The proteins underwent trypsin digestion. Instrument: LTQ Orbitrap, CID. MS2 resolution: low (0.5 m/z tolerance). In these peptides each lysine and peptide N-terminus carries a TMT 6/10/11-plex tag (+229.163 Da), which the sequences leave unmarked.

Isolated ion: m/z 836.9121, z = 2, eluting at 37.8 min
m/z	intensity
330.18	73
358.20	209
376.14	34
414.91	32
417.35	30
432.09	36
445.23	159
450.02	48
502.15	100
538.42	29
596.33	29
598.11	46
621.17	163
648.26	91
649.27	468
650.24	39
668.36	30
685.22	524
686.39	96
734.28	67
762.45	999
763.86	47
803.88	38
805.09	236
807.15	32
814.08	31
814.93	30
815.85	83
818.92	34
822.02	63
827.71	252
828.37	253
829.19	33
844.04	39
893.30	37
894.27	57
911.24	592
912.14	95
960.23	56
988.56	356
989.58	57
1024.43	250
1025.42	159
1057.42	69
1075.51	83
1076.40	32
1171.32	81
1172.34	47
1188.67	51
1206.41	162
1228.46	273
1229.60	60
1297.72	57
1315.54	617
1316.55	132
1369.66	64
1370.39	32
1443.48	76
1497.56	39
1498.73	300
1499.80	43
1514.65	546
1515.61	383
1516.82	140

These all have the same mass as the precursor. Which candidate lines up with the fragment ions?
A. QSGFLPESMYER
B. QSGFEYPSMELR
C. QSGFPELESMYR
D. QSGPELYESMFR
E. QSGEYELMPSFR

A, namely QSGFLPESMYER.

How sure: near certain
Fragment ions: 330.18: a1, 358.20: b1, 417.35: a2, 445.23: b2, 502.15: b3, 598.11: y4, 621.17: a4, 649.27: b4, 650.24: b4 isotope, 685.22: y5, 686.39: y5 isotope, 762.45: b5, 827.71: p-H2O^2+, 893.30: y7-H2O, 894.27: y7-NH3, 911.24: y7, 912.14: y7 isotope, 988.56: b7, 989.58: b7 isotope, 1024.43: y8, 1025.42: y8 isotope, 1057.42: b8-H2O, 1075.51: b8, 1076.40: b8 isotope, 1171.32: y9, 1172.34: y9 isotope, 1188.67: b9-H2O, 1206.41: b9, 1228.46: y10, 1229.60: y10 isotope, 1315.54: y11, 1316.55: y11 isotope, 1369.66: b10, 1498.73: b11, 1499.80: b11 isotope